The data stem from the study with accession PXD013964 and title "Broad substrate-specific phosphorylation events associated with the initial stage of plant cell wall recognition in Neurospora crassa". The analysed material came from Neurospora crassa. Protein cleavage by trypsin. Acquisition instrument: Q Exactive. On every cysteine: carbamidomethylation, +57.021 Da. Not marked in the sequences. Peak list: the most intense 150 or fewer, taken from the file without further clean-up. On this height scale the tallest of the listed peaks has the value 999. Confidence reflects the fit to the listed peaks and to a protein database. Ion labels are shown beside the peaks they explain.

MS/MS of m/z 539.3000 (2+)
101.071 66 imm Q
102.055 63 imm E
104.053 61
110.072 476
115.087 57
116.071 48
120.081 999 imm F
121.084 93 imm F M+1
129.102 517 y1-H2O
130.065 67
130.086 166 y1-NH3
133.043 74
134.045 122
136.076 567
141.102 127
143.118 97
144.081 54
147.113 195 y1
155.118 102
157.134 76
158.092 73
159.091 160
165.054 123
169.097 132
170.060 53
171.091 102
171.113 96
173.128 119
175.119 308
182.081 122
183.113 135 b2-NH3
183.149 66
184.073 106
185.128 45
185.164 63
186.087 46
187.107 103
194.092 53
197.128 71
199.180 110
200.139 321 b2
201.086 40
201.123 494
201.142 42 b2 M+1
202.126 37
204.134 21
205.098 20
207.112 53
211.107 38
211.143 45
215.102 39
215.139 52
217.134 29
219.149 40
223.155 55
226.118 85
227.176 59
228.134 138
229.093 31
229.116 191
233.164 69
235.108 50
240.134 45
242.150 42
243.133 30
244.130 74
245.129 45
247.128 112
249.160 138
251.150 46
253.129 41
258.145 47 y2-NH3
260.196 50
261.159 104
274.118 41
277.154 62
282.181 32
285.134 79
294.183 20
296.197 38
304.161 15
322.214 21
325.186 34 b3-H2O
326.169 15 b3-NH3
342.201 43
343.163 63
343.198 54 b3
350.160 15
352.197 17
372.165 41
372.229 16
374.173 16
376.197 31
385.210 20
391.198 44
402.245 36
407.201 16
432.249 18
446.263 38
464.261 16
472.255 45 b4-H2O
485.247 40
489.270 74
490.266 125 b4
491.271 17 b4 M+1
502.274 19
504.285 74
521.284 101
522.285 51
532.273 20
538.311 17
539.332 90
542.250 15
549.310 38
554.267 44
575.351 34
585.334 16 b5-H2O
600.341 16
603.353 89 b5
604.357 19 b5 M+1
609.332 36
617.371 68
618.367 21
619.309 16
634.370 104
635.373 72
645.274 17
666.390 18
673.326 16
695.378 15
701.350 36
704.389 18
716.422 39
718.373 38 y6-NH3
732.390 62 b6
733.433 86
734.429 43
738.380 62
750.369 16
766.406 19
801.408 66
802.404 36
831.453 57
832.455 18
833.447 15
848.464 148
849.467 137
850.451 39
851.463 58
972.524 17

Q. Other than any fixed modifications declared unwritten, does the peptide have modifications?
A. Yes, it has methylation on E3.

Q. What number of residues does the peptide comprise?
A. 9 residues in total.

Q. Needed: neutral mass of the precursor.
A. 1076.585 Da, found by subtracting 1.00728 from the m/z and multiplying the difference by 2.

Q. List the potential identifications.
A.
#1 KAE[+14.0157]FIEAQK [85%]